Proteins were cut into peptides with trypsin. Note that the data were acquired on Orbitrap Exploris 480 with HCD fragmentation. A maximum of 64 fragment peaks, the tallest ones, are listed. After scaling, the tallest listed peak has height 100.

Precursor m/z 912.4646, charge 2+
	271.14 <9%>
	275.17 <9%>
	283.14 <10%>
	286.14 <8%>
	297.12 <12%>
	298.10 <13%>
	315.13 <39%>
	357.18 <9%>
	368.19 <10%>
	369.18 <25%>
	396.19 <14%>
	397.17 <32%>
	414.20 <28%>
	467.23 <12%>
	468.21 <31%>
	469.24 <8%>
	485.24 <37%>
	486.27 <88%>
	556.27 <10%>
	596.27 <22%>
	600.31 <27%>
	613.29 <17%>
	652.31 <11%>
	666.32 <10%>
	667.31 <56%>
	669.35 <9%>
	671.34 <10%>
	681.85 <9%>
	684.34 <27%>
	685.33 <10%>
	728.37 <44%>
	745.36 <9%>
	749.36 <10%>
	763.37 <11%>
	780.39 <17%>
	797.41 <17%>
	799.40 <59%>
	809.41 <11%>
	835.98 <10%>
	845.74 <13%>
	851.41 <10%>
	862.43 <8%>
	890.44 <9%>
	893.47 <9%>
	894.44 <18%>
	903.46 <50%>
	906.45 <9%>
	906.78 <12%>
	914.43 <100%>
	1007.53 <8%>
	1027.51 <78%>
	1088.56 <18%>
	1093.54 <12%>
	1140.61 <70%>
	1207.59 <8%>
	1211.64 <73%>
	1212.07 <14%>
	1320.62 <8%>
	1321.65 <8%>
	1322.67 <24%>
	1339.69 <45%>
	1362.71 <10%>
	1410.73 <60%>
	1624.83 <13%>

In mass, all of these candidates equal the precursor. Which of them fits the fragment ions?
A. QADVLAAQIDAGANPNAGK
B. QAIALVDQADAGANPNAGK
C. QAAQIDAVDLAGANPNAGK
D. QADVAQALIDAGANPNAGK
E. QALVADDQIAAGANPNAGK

It's D: QADVAQALIDAGANPNAGK.

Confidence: 99%
Ions assigned: {"internal AQA": 271.14, "y3": 275.17, "internal ANP": 283.14, "internal ADV": 286.14, "b3-H2O": 297.12, "b3-NH3": 298.10, "b3": 315.13, "internal ADVA": 357.18, "b4-H2O": 396.19, "b4-NH3": 397.17, "b4": 414.20, "b5-H2O": 467.23, "b5-NH3": 468.21, "y5-NH3": 469.24, "b5": 485.24, "y5": 486.27, "b6-NH3": 596.27, "y6": 600.31, "b6": 613.29, "b7-H2O": 666.32, "b7-NH3": 667.31, "y7": 671.34, "b7": 684.34, "y8": 728.37, "b8-NH3": 780.39, "b8": 797.41, "y9": 799.40, "b9-NH3": 893.47, "precursor-H2O^2": 903.46, "y10": 914.43, "y11": 1027.51, "y12": 1140.61, "b13-NH3": 1207.59, "y13": 1211.64, "b14-NH3": 1321.65, "y14-NH3": 1322.67, "y14": 1339.69, "y15": 1410.73, "y17": 1624.83}